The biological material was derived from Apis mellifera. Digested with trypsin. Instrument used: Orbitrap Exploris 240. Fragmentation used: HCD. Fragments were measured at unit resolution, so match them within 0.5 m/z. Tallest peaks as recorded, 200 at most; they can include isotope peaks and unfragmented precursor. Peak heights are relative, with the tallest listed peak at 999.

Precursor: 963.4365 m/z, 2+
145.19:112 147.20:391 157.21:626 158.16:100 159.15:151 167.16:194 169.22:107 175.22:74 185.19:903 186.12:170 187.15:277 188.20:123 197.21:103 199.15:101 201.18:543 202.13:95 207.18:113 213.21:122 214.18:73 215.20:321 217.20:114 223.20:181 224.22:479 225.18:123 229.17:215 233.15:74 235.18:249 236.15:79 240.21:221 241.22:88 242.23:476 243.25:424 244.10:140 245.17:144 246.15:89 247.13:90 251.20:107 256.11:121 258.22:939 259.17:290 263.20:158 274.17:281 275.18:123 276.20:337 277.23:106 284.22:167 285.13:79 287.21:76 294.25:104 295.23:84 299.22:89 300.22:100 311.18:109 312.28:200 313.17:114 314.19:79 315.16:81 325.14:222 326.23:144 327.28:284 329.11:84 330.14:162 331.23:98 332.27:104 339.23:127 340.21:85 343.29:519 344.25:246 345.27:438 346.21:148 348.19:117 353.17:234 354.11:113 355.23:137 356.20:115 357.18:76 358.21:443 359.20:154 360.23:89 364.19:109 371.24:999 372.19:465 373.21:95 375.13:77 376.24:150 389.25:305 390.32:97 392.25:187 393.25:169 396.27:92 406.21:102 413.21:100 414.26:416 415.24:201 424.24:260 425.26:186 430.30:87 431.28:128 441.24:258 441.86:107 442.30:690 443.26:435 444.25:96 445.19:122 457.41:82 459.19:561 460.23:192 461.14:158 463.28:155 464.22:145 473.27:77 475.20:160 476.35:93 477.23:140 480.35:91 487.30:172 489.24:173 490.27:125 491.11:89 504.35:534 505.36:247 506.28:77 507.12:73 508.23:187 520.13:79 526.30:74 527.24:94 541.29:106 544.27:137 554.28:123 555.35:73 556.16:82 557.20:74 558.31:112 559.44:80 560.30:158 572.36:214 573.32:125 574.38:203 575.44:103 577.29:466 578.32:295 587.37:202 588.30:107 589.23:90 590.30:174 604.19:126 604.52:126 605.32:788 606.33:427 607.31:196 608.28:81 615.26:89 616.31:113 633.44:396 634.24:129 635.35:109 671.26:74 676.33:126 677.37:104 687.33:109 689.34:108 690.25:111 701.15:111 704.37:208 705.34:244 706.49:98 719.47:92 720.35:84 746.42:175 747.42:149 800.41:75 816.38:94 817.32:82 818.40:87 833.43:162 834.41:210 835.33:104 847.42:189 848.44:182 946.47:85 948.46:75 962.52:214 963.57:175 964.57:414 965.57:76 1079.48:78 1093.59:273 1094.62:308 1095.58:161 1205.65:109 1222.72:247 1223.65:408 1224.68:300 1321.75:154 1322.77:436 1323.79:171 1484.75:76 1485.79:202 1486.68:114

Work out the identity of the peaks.
147.20,y_1 +K
276.20,y_2 +E
389.25,y_3 +I
504.35,y_4 +D
633.44,y_5 +E
746.42,y_6 +L
1093.59,y_9 +MDT
1222.72,y_10 +E
1321.75,y_11 +V
1484.75,y_12 +Y
185.19,b_2 +PS
242.23,b_3 +G
371.24,b_4 +E
442.30,b_5 +A
605.32,b_6 +Y
704.37,b_7 +V
833.43,b_8 +E
1079.48,b_10 +MD
487.30,y_4-NH3
1205.65,y_10-NH3
167.16,b_2-H2O
224.22,b_3-H2O
353.17,b_4-H2O
424.24,b_5-H2O
587.37,b_6-H2O
946.47,b_9-H2O
157.21,a_2
343.29,a_4
414.26,a_5
390.32,y_3 iso1
634.24,y_5 iso1

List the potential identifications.
PSGEAYVEMDTLEDIEK, probability 99%

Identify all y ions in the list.
y1, y2, y3, y4, y5, y6, y9, y10, y11 and y12.

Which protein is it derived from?
Heterogeneous nuclear ribonucleoprotein H (727106, A0A7M7H0R9), residues 55 to 71.

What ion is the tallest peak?
You are looking at b_4 at m/z 371.24, which corresponds to the first 4 residues (PSGE), charge 1+.